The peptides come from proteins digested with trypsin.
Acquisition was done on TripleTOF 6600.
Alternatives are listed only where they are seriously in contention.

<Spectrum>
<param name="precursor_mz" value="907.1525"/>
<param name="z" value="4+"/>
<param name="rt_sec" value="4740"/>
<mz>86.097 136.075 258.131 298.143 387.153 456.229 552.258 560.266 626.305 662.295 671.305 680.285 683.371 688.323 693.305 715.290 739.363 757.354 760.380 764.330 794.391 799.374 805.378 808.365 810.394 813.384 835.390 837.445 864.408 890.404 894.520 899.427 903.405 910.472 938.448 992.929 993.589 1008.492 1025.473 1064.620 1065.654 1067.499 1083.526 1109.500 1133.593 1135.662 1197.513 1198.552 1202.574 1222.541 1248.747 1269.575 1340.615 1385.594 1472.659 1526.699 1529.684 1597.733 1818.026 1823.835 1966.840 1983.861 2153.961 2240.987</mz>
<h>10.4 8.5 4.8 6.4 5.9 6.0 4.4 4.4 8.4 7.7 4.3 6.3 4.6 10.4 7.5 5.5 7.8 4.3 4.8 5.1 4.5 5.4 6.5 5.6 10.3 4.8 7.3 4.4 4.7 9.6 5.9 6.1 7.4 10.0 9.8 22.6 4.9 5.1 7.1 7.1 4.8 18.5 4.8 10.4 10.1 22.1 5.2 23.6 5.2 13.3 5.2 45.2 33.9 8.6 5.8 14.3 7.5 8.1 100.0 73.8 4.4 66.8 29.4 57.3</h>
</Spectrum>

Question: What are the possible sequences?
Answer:
#1 TDKSQQFASDNYSGIC[Carbamidomethyl]PEAWAAMEQANQGHQR | firm, 99%

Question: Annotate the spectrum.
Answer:
739.363: y6
810.394: y7 +A
938.448: y8 +Q
1067.499: y9 +E
1198.552: y10 +M
1269.575: y11 +A
1340.615: y12 +A
1526.699: y13 +W
1597.733: y14 +A
799.374: y14++
1823.835: y16 +PE
1983.861: y17 +C[Carbamidomethyl]
2153.961: y19 +GI
2240.987: y20 +S
560.266: b5
688.323: b6 +Q
835.390: b7 +F
1222.541: b11
1385.594: b12 +Y
693.305: b12++
662.295: y12-NH3++
903.405: y16-H2O++
1966.840: y17-NH3
671.305: b6-NH3
86.097: imm(L/I)
136.075: imm(Y)

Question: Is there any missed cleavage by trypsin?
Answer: 1 left uncut: after K3.

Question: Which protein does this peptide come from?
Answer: L-threonine aldolase (CIB54_11765, A0A2N1E7C2), residues 2 to 33 (other genes whose proteins hold it: 6).

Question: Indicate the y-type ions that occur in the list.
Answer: y6, y7, y8, y9, y10, y11, y12, y13, y14, y16, y17, y19 and y20.